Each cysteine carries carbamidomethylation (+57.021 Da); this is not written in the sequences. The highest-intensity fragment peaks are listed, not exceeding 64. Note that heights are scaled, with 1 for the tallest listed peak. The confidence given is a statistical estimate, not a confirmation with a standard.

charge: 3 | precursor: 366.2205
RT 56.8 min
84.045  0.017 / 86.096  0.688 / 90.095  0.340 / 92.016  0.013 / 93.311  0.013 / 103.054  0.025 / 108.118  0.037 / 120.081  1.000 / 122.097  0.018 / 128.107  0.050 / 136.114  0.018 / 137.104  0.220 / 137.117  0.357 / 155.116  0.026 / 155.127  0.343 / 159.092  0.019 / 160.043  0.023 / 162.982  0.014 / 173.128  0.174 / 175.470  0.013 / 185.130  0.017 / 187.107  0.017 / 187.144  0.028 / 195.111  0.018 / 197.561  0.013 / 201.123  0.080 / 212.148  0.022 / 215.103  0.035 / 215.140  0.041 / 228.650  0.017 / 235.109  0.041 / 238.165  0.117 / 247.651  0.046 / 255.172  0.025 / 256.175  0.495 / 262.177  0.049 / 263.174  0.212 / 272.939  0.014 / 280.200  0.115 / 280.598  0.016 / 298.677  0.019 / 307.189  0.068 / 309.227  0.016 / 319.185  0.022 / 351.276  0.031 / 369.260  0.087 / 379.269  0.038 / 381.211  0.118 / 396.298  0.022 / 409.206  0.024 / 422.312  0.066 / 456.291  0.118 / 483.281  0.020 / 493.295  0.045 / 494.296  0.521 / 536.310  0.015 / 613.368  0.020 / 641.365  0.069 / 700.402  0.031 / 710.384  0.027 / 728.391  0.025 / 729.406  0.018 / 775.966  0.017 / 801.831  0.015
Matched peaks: 155.127 = y1, 256.175 = y2, 369.260 = y3, 185.130 = y3++, 456.291 = y4, 228.650 = y4++, 280.200 = b2, 379.269 = b3, 494.296 = b4, 247.651 = b4++, 641.365 = b5, 728.391 = b6, 137.117 = y1-H2O, 238.165 = y2-H2O, 483.281 = y8-H2O++, 263.174 = b2-NH3, 710.384 = b6-H2O, 351.276 = a3, 613.368 = a5, 700.402 = a6, 173.128 = internal-SI-CO, 187.107 = internal-VD-CO, 187.144 = internal-IT-CO, 201.123 = internal-SI, 215.103 = internal-VD, 215.140 = internal-IT, 235.109 = internal-FS, 381.211 = internal-R[Label:13C(6)15N(4)]VD, 86.096 = imm(L/I), 120.081 = imm(F)
Sequences that fit:
  IR[Label:13C(6)15N(4)]VDFSITK[Label:13C(6)15N(2)] [0.99]
Modified residues: a heavy SILAC label on R2 and a heavy SILAC label on K9 | Molecular formula: C37[13C]12H83N7[15N]6O14 | Calculated monoisotopic mass: 1095.6407 Da | Precursor mass error: -0.9 ppm | Backbone bonds with an ion: 7 of 8 | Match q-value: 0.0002 | Source protein: Transformer-2 protein homolog beta (TRA2B, P62995) | Position in protein: 189-197 | Species: Homo sapiens | Observed mass: 1095.640 Da | Residues whose order the peaks leave open: I1-R2

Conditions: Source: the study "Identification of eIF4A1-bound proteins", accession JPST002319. The biological source of the sample is Homo sapiens. Conditions of this sample: strain: HEK293; material: cells; extract: streptavidin pulldown; silac mix: light naive cells vs heavy SBP-tagged eIF4A1-expressing cells. enzyme=trypsin. Mass spectrometer used: Q Exactive.